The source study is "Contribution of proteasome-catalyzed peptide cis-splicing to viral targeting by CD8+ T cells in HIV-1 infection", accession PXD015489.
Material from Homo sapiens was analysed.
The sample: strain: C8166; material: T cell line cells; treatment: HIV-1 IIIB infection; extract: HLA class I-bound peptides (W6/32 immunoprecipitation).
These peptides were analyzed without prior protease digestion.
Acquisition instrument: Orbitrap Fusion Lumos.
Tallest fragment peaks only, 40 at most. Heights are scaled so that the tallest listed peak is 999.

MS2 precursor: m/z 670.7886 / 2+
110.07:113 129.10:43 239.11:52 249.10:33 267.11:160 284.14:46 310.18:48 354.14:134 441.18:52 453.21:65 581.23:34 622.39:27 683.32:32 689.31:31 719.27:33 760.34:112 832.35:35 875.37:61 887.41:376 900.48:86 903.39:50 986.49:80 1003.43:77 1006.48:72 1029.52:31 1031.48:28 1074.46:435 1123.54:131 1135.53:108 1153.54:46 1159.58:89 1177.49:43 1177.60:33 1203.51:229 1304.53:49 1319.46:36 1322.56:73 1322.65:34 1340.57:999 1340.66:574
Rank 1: HEAQDAGYRMY [very strong]
PTMs: none
Monoisotopic mass: 1339.5615 Da
Intensity explained: 49%
Cleavages seen: 6 of 10
Stretches of unproven order: G7-Y11
Marked peaks: 110.07 -> imm(H), 239.11 -> a2, 249.10 -> b2-H2O, 267.11 -> b2, 581.23 -> b5, 689.31 -> y5, 760.34 -> y6, 875.37 -> y7, 1003.43 -> y8, 1074.46 -> y9, 1203.51 -> y10, 1340.57 -> p